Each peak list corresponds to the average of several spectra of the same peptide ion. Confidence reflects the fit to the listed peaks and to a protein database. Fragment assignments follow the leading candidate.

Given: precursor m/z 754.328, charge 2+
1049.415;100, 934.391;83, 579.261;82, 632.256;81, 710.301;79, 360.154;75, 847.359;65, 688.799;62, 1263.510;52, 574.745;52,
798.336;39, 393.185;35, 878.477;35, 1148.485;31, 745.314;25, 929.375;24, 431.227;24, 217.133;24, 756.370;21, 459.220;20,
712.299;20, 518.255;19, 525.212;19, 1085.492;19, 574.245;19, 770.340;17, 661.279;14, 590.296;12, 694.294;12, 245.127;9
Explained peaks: 393.185 (y3), 579.261 (y4), 710.301 (y5), 847.359 (y6), 934.391 (y7), 1049.415 (y8), 525.212 (y8²⁺), 1148.485 (y9), 574.745 (y9²⁺), 1263.510 (y10), 632.256 (y10²⁺), 688.799 (y11²⁺), 245.127 (b2), 360.154 (b3), 459.220 (b4), 574.245 (b5), 661.279 (b6), 798.336 (b7), 929.375 (b8), 217.133 (a2), 431.227 (a4), 770.340 (a7), 745.314 (prec-H2O²⁺)
Top candidate: MLDVDSHMWSMR
Certainty: 99%
Formula: C63H98N18O19S3
Matched intensity: 88%
Backbone bonds with an ion: 9 of 11
Order not shown by the fragments: S10-R12

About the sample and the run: The sample under study is from Zea mays. Fragmentation | CID.